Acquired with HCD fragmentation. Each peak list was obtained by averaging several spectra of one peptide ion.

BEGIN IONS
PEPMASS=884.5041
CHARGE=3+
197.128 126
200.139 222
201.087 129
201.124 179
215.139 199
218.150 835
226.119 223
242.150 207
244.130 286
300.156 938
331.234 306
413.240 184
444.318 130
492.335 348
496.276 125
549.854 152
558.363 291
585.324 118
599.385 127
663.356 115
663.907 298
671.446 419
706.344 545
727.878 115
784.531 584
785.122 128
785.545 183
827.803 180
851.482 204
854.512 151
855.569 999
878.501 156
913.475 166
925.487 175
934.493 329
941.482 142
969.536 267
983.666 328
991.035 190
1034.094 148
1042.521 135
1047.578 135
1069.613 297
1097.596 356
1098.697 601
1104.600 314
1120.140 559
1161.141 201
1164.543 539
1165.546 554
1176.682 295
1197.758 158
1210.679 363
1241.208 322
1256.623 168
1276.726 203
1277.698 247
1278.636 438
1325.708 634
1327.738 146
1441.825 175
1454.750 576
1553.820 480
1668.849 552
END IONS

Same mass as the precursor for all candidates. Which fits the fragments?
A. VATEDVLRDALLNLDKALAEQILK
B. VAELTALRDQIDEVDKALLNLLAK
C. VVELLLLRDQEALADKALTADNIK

(B)

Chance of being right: 99%
Labelled peaks: y2+ at 218.150; y3+ at 331.234; y4+ at 444.318; y5+ at 558.363; y6+ at 671.446; y7+ at 784.531; y8+ at 855.569; y9+ at 983.666; y9++ at 492.335; y10+ at 1098.697; y10++ at 549.854; y11+ at 1197.758; y11++ at 599.385; y12++ at 663.907; y13+ at 1441.825; y18++ at 1034.094; y19++ at 1069.613; y20++ at 1120.140; y21++ at 1176.682; y22++ at 1241.208; y22+++ at 827.803; y23++ at 1276.726; y23+++ at 851.482; b3+ at 300.156; b4+ at 413.240; b6+ at 585.324; b8+ at 854.512; b9+ at 969.536; b10+ at 1097.596; b11+ at 1210.679; b12+ at 1325.708; b12++ at 663.356; b13+ at 1454.750; b13++ at 727.878; b14+ at 1553.820; b15+ at 1668.849; b17++ at 934.493; b18++ at 991.035; b19++ at 1047.578; b20++ at 1104.600; b21++ at 1161.141; y2-H2O+ at 200.139; y2-NH3+ at 201.124; b5-H2O+ at 496.276; b17-H2O++ at 925.487; precursor-H2O+++ at 878.501; int. LT-H2O at 197.128; int. AE at 201.087; int. LT at 215.139; int. QI at 242.150; int. DK at 244.130; y7+ isotope at 785.545